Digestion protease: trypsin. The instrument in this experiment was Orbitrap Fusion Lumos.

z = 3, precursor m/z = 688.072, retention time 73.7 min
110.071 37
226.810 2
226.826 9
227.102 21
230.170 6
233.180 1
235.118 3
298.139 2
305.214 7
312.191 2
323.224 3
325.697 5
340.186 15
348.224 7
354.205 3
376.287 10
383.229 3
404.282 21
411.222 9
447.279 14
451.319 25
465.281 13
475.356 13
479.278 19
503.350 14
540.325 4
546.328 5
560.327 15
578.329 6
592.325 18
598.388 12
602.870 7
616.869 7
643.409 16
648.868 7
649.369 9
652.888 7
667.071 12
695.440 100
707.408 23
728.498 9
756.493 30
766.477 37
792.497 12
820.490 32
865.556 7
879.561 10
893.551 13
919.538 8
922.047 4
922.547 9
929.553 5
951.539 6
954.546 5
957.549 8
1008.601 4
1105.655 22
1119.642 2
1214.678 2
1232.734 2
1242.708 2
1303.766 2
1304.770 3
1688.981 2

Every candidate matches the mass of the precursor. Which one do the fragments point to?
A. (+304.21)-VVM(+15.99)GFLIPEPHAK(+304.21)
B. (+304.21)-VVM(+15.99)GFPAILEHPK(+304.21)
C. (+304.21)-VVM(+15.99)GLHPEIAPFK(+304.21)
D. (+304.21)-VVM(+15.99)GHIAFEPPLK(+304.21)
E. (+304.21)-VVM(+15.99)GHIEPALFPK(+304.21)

Chosen: C ((+304.21)-VVM(+15.99)GLHPEIAPFK(+304.21)). Per candidate, the matched b and y ions number 4 for A, 5 for B, 17 for C, 7 for D and 11 for E.

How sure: very strong, 99%
Matched peaks: 451.32 = y1+ | 598.39 = y2+ | 695.44 = y3+ | 348.22 = y3++ | 766.48 = y4+ | 879.56 = y5+ | 1008.60 = y6+ | 1105.66 = y7+ | 1242.71 = y8+ | 404.28 = b1+ | 503.35 = b2+ | 707.41 = b4+ | 820.49 = b5+ | 957.55 = b6+ | 479.28 = b6++ | 592.33 = b8++ | 648.87 = b9++ | 643.41 = b4-CH4SO+ | 756.49 = b5-CH4SO+ | 893.55 = b6-CH4SO+ | 1119.64 = b8-CH4SO+ | 1232.73 = b9-CH4SO+ | 1303.77 = b10-CH4SO+ | 376.29 = a1+ | 475.36 = a2+ | 792.50 = a5+ | 929.55 = a6+ | 227.10 = internal PE | 235.12 = internal HP | 340.19 = internal PEI | 411.22 = internal PEIA | 110.07 = H immonium | 305.21 = whole tag | 649.37 = b9++ 13C | 1304.77 = b10-CH4SO+ 13C